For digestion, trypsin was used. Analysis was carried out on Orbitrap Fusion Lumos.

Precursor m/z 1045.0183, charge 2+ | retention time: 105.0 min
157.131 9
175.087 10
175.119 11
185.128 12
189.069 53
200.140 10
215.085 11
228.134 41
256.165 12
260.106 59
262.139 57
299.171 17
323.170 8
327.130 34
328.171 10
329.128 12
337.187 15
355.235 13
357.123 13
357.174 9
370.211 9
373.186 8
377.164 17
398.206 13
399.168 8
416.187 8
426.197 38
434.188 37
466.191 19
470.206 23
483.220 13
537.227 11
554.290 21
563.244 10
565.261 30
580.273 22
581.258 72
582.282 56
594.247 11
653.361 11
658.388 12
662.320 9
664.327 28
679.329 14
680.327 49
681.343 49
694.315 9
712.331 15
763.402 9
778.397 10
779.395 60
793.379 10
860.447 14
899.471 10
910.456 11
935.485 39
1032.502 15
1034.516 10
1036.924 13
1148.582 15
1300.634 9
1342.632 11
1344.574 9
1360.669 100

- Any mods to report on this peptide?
  Yes, this peptide carries deamidation on N18.

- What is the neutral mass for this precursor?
  Multiplying (m/z − 1.00728) by 2 gives a neutral mass of 2088.022 Da.

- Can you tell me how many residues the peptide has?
  20 amino acid residues.

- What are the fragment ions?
  m/z 185.128: internal AL
m/z 189.069: b2
m/z 200.140: internal LN-CO
m/z 228.134: internal LN
m/z 256.165: internal VGV
m/z 260.106: b3
m/z 262.139: y2
m/z 299.171: internal ALN
m/z 327.130: internal PDN
m/z 355.235: internal VGVV
m/z 357.174: internal NLE
m/z 370.211: internal NVGV
m/z 373.186: b4
m/z 377.164: y3
m/z 426.197: internal PDNV
m/z 434.188: y4
m/z 470.206: b5-NH3
m/z 483.220: internal PDNVG
m/z 563.244: y5-H2O
m/z 581.258: y5
m/z 662.320: y6-H2O
m/z 680.327: y6
m/z 712.331: b7-NH3
m/z 779.395: y7
m/z 793.379: y15-NH3^2
m/z 860.447: y8-H2O
m/z 935.485: y9
m/z 1148.582: y11
m/z 1360.669: y13

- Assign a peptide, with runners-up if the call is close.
  GMALNLEPDNVGVVVFGN(+0.98)DK
How sure: almost certain

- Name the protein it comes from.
  ATP synthase subunit alpha (g.31398, A0A1B6FR19, Cuerna arida), residues 119 to 138; the same sequence is also encoded elsewhere (other genes: 1).

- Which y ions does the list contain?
  y2, y3, y4, y5, y6, y7, y9, y11 and y13.